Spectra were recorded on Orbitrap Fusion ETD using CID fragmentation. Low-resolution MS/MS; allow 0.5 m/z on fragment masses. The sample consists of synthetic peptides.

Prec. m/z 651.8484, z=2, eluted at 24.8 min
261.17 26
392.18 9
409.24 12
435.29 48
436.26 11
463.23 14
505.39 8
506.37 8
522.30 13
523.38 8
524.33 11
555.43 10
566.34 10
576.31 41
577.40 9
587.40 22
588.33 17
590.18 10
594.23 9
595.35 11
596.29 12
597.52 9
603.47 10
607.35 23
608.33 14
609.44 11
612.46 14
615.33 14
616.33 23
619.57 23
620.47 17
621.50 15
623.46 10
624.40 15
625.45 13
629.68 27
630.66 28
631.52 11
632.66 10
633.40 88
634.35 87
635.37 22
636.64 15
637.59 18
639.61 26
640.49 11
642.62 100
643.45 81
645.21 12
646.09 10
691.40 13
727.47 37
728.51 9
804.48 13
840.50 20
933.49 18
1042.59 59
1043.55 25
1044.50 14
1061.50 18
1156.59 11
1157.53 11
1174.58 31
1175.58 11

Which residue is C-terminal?
Lysine, i.e. K.

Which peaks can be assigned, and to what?
261.17 (y2+) | 463.23 (y4+) | 576.31 (y5+) | 691.40 (y6+) | 804.48 (y7+) | 933.49 (y8+) | 1061.50 (y9+) | 1174.58 (y10+) | 612.46 (b5+) | 727.47 (b6+) | 840.50 (b7+) | 1042.59 (b9+) | 1156.59 (b10+) | 595.35 (b5-NH3+) | 642.62 (prec-H2O++) | 577.40 (y5+ 13C) | 728.51 (b6+ 13C) | 1175.58 (y10+ 13C)

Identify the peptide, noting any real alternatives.
1. KLQELDISDNK (0.99)

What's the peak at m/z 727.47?
m/z 727.47 = b6+; the first 6 residues (KLQELD), charge 1+.

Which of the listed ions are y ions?
y2, y4, y5, y6, y7, y8, y9 and y10.